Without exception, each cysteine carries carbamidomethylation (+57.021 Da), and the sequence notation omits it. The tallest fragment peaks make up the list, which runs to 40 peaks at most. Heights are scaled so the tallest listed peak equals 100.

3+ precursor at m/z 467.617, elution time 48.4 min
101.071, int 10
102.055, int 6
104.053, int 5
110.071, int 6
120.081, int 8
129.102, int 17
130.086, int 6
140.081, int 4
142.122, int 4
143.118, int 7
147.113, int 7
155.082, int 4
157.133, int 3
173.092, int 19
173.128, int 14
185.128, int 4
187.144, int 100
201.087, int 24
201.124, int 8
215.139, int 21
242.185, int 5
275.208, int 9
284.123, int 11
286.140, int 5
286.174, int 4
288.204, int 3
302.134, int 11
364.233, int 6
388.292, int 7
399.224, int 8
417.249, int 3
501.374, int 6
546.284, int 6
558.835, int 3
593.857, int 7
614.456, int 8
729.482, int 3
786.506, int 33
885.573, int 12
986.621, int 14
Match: TLAETVGDLLLKK, 99%
Elemental formula: C63H113N15O20
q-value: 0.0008
Source protein: Putative competence-damage inducible protein (cinA, E6MFG8)
Protein positions: 256-268
Observed mass: 1399.829 Da
Order not shown by the fragments: T1-L2
Fragment assignments: immonium E 102.06, y1-H2O 129.10, y1-NH3 130.09, y1 147.11, internal-LA-CO 157.13, internal-AE-CO 173.09, internal-TV-CO 173.13, internal-LA 185.13, a2 187.14, internal-AE 201.09, internal-TV 201.12, b2 215.14, internal-LK 242.19, y2 275.21, internal-AET-H2O 284.12, internal-GDL 286.14, b3 286.17, internal-AET 302.13, y3 388.29, internal-GDLL 399.22, y4 501.37, y11 2+ 593.86, y5 614.46, y6 729.48, y7 786.51, y8 885.57, y9 986.62

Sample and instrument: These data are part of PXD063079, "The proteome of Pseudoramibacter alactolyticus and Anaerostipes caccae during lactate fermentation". The study's record names Anaerostipes caccae and Pseudoramibacter alactolyticus. Experimental condition: material: cells; time: mid-exponential phase. The protease used was trypsin. Note that the data were acquired on Q Exactive with HCD fragmentation.